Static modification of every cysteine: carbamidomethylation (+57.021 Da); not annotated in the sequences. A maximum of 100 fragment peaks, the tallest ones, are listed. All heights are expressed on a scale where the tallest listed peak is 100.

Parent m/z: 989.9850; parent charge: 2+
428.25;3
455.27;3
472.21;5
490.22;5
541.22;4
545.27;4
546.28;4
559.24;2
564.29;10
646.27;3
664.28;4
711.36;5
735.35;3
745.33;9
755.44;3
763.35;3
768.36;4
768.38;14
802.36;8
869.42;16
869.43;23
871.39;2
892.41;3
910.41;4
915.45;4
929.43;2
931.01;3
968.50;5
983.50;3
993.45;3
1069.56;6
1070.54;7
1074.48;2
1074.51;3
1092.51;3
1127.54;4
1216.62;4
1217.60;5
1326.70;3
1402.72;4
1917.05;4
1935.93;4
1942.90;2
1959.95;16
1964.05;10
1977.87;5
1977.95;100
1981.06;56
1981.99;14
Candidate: ESSSVSSVFTVTGFNFAGR
Confidence: 99%
PTMs: none
Share of listed intensity explained: 28%
Order not shown by the fragments: E1-V5, N15-R19
Explained peaks:
472.21 b5-H2O
490.22 b5
559.24 b6-H2O
564.29 y5
646.27 b7-H2O
664.28 b7
711.36 y6
735.35 a8
745.33 b8-H2O
763.35 b8
768.38 y7
869.43 y8
892.41 b9-H2O
910.41 b9
968.50 y9
993.45 b10-H2O
1069.56 y10
1092.51 b11-H2O
1216.62 y11
1402.72 y13

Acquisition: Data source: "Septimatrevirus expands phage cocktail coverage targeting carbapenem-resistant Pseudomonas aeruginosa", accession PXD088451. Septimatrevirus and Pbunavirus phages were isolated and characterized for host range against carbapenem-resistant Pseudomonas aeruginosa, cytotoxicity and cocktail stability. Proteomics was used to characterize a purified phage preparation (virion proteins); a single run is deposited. The protease used was trypsin. Measured on timsTOF HT.